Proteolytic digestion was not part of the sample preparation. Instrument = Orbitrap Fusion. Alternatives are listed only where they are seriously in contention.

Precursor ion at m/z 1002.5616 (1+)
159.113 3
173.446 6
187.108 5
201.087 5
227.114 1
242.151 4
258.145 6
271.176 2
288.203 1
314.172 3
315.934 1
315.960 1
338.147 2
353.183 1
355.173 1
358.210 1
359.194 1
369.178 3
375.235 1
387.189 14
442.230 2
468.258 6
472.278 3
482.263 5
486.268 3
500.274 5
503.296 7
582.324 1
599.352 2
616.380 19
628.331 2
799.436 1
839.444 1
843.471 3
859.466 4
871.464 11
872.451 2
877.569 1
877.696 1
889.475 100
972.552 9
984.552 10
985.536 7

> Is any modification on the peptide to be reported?
No, none.

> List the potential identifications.
SVAELQSRL (0.99)

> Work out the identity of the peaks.
159.113 -> a2 | 187.108 -> b2 | 258.145 -> b3 | 288.203 -> y2 | 314.172 -> internal AEL | 359.194 -> a4 | 369.178 -> b4-H2O | 375.235 -> y3 | 387.189 -> b4 | 442.230 -> internal AELQ | 472.278 -> a5 | 482.263 -> b5-H2O | 486.268 -> y4-NH3 | 500.274 -> b5 | 503.296 -> y4 | 599.352 -> y5-NH3 | 616.380 -> y5 | 628.331 -> b6 | 799.436 -> y7-NH3 | 843.471 -> a8 | 871.464 -> b8 | 984.552 -> precursor-H2O | 985.536 -> precursor-NH3

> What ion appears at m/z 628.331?
The m/z 628.331 peak is b6, meaning the first 6 residues (SVAELQ), charge 1+.

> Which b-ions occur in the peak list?
b2, b3, b4, b5, b6 and b8.

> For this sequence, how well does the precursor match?
Calculated m/z 1002.5578 implies an error of +3.8 ppm.